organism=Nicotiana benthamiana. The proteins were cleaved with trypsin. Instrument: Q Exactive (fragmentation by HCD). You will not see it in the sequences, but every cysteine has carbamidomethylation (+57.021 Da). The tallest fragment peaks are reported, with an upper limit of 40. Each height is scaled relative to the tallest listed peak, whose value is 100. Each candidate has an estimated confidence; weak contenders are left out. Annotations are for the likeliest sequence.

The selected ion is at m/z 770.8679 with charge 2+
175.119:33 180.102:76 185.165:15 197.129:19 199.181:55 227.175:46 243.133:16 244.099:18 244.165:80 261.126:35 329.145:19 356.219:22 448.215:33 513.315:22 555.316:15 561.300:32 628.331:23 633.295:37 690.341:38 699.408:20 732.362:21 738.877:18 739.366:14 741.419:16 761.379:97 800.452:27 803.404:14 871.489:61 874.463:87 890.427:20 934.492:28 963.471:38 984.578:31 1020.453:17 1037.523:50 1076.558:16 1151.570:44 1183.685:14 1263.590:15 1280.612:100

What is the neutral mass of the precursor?
The value is 1539.721 Da, the product of (m/z − 1.00728) and 2.

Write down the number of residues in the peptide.
It contains 13 residues.

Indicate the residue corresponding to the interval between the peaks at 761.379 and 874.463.
Gap 113.084: leucine or isoleucine (L/I), residue mass 113.084.

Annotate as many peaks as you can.
175.12  y1 +R
448.22  y4 +ASD
561.30  y5 +I
690.34  y6 +E
761.38  y7 +A
874.46  y8 +L
1037.52  y9 +Y
1151.57  y10 +N
1280.61  y11 +E
261.13  b2 +LM(ox)
1263.59  y11-NH3
197.13  b2-CH4SO
243.13  int. EI

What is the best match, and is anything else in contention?
LM(ox)ENYLAEIASDR 99%

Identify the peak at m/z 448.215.
The ion y4 accounts for m/z 448.215: the last 4 residues (ASDR), charge 1+.

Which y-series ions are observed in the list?
y1, y4, y5, y6, y7, y8, y9, y10 and y11.